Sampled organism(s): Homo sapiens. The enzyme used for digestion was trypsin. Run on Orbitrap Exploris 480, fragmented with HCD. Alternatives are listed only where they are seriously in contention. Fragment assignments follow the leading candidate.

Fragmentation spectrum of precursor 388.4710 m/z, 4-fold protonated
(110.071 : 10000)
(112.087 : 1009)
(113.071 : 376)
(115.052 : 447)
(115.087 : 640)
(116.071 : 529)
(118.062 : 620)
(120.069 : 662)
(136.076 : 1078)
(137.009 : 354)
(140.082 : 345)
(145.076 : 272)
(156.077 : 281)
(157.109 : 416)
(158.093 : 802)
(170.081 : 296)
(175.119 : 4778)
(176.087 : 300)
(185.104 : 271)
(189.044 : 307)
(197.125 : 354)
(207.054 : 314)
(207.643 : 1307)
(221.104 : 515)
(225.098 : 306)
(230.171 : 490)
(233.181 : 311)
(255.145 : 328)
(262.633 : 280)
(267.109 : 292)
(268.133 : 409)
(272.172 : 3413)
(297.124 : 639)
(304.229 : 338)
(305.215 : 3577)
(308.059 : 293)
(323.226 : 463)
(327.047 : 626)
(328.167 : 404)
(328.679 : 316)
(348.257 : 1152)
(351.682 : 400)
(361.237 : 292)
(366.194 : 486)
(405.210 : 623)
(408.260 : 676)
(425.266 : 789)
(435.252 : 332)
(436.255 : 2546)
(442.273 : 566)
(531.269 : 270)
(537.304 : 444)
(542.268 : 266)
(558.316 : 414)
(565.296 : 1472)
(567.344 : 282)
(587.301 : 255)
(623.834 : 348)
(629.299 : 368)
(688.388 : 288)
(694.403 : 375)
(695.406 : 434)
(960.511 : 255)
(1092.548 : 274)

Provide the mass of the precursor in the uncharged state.
A neutral mass of 1549.855 Da follows from (m/z − 1.00728) × 4.

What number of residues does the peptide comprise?
It contains 7 residues.

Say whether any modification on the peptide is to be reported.
Yes, it has a TMTpro tag on the N-terminus and a TMTpro tag on K6.

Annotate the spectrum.
175.119  y1
361.237  y3²⁺
425.266  y4²⁺
558.316  y6²⁺
436.255  b1
565.296  b2
351.682  b3²⁺
157.109  y1-H2O
158.093  y1-NH3
408.260  a1
537.304  a2
267.109  internal EH
110.071  H immonium
112.087  R-NH3 immonium
305.215  intact tag

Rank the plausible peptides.
  (+304.21)-MEHQNK(+304.21)R - 99%

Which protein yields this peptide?
Histone-lysine N-methyltransferase EHMT1 (EHMT1, Q9H9B1), residues 768 to 774.